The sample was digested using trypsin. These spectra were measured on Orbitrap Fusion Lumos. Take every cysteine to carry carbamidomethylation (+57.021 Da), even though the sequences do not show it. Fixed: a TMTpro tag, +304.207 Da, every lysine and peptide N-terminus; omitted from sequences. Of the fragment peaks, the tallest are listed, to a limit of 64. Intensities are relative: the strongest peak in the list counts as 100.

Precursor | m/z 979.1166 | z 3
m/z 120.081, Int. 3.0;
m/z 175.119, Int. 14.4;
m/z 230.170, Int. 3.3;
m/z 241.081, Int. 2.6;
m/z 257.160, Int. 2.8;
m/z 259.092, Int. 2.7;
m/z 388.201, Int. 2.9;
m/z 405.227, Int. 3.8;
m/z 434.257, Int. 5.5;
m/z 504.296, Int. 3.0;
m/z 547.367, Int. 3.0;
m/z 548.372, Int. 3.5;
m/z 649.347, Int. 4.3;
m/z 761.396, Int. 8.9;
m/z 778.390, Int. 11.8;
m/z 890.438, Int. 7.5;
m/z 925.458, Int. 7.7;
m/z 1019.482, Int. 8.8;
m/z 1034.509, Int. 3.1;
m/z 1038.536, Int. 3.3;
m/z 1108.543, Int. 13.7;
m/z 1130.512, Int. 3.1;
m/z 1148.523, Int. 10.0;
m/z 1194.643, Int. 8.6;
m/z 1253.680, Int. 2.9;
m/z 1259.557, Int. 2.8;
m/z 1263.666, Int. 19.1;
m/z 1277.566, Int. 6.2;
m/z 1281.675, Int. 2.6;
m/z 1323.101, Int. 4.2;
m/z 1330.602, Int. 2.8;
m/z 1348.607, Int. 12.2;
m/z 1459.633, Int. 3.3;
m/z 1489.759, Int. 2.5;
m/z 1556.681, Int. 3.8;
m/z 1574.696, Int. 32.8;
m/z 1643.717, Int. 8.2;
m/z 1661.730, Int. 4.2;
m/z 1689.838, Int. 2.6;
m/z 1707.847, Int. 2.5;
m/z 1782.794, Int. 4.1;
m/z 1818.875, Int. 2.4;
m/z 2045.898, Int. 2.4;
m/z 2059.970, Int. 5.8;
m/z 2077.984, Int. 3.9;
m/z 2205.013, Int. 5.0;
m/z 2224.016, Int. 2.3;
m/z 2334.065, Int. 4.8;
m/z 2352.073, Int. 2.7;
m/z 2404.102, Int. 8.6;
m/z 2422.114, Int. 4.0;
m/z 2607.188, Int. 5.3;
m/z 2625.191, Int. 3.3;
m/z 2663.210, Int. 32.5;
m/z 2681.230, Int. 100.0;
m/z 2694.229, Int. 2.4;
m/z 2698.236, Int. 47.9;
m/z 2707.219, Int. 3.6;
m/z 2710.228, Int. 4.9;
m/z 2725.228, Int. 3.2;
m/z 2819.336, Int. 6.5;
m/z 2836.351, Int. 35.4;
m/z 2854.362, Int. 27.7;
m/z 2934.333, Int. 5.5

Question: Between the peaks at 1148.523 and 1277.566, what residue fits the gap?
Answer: A difference of 129.043 is observed; it matches glutamate (E), residue mass 129.043.

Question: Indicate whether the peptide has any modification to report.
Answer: Yes, it has phosphorylation on S8.

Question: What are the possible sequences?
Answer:
1. ESQEFLRS[Phospho]PEAEEEEEQVMVR: 0.99

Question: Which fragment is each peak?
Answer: 175.119 (y(1)), 405.227 (y(3)), 504.296 (y(4)), 761.396 (y(6)), 890.438 (y(7)), 1019.482 (y(8)), 1148.523 (y(9)), 1277.566 (y(10)), 1348.607 (y(11)), 1574.696 (y(13)), 434.257 (b(1)), 649.347 (b(3)), 778.390 (b(4)), 925.458 (b(5)), 1038.536 (b(6)), 1194.643 (b(7)), 2045.898 (b(14)), 257.160 (y(2)-NH3), 388.201 (y(3)-NH3), 1130.512 (y(9)-H2O), 1259.557 (y(10)-H2O), 1330.602 (y(11)-H2O), 1459.633 (y(12)-H2O), 1556.681 (y(13)-H2O), 1643.717 (y(14)-H3PO4), 2059.970 (y(17)-H3PO4), 2404.102 (y(20)-H3PO4), 1263.666 (b(8)-H3PO4), 1489.759 (b(10)-H3PO4), 1689.838 (b(12)-H3PO4), 1818.875 (b(13)-H3PO4), 2334.065 (b(17)-H3PO4), 241.081 (EE-H2O internal), 259.092 (EE internal), 120.081 (imm F)

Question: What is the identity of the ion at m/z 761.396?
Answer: Ion y(6) is the peak at m/z 761.396: the last 6 residues (EQVMVR), charge 1+.

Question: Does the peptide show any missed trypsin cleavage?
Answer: Missed after R7; count 1.